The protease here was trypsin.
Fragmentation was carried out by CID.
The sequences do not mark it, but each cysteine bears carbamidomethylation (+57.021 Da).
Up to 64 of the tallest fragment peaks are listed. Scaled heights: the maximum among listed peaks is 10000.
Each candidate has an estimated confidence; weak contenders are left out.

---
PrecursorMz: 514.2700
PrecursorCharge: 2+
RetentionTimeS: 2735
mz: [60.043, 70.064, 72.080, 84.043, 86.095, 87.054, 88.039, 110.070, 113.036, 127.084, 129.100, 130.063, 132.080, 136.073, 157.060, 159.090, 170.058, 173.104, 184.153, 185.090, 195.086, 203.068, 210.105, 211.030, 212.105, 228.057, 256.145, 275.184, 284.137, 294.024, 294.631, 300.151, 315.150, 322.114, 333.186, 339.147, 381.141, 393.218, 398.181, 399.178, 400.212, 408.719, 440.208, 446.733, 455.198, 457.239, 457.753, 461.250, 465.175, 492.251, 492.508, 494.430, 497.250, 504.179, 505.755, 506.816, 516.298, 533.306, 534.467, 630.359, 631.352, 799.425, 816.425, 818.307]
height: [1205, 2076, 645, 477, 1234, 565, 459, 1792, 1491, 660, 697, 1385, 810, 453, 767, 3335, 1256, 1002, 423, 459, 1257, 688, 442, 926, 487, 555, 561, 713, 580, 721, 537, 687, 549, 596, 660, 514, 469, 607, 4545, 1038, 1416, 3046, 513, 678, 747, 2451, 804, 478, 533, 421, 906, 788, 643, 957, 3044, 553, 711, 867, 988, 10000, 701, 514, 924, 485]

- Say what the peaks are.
  - 333.19: y3+ +TGR
- 533.31: y5+ +TV
- 630.36: y6+ +P
- 816.43: y7+ +W
- 408.72: y7++
- 212.11: b2+ +NP
- 398.18: b3+ +W
- 799.43: y7-NH3+
- 400.21: y7-NH3++
- 87.05: a1+
- 505.76: precursor-NH3++
- 256.15: internal PW-CO
- 284.14: internal PW
- 70.06: immonium P
- 72.08: immonium V
- 159.09: immonium W

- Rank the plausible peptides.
  NPWPTVTGR, 95%